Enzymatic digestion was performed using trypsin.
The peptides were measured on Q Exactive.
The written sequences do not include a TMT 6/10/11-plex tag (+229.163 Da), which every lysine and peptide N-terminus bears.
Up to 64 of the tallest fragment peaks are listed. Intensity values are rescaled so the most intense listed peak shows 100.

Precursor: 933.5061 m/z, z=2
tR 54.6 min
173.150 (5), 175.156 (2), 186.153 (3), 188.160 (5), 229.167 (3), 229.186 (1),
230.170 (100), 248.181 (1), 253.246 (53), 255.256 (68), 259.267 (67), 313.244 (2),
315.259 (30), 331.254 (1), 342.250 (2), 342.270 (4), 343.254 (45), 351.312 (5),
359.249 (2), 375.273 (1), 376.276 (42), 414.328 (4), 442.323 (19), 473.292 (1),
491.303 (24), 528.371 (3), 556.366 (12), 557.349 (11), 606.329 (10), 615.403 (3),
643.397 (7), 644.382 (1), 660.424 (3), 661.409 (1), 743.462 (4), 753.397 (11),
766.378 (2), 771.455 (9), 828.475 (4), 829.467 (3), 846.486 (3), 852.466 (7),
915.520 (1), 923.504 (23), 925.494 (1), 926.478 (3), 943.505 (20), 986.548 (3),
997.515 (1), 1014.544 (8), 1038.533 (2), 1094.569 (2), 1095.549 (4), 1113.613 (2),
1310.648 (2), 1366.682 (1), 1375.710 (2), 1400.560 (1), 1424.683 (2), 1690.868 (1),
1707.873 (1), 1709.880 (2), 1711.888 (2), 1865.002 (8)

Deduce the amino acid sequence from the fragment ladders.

Precursor m/z = 933.5061, charge = 2+, neutral mass = 1864.998 Da.

y series, read from the C-terminus, starting from water plus a proton (19.018):
y1 376.276: +357.258 = K(+229.16)
y2 491.303: +115.027 = D
y3 606.329: +115.026 = D
y4 753.397: +147.068 = F
y5 852.466: +99.069 = V
y6 923.504: +71.038 = A
y7 1038.533: +115.029 = a gap consistent with D
y8 1095.549: +57.016 = G
y10 1310.648: +215.099 = tentatively N + T, or Q + S, order unknown
y11 1424.683: +114.035 = N
Subtract the last y ion from the whole peptide (MH+): 441.32 = tentatively L/I + V, after taking off the terminal +229.16, order unknown

b series, N-terminal residue first, counted from a proton (1.007):
b1 343.254: +342.247 = L/I with the terminal +229.16
b2 442.323: +99.069 = V
b3 556.366: +114.043 = N
b4 643.397: +87.031 = S
b5 771.455: +128.058 = Q
b6 828.475: +57.020 = G
b7 943.505: +115.030 = a gap consistent with D
b8 1014.544: +71.039 = A
b9 1113.613: +99.069 = V
b11 1375.710: +262.097 = tentatively D + F, or M + M, order unknown
Remaining mass between the last b ion and MH+ - H2O: 472.28 = tentatively D + K(+229.16), order unknown

The steps fix LVNSQG<gap 115.030>AVFDDK, where a mass stands for residues that they leave open. L = Leu or Ile.

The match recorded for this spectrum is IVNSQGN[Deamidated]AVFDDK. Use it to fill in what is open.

N[Deamidated] accounts for the 115.030 gap (calc. 115.027).
The peptide's calculated mass is 1864.994 Da.

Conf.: 99%
Fragment matches:
y1	376.276
y2	491.303
y3	606.329
y4	753.397
y5	852.466
y6	923.504
y7	1038.533
y8	1095.549
y10	1310.648
y11	1424.683
b1	343.254
b2	442.323
b3	556.366
b4	643.397
b5	771.455
b6	828.475
b7	943.505
b8	1014.544
b9	1113.613
b11	1375.710
y1-NH3	359.249
y2-H2O	473.292
b7-H2O	925.494
b7-NH3	926.478
b8-NH3	997.515
a1	315.259
a2	414.328
a3	528.371
a4	615.403
a5	743.462
a8	986.548
tag ion	230.170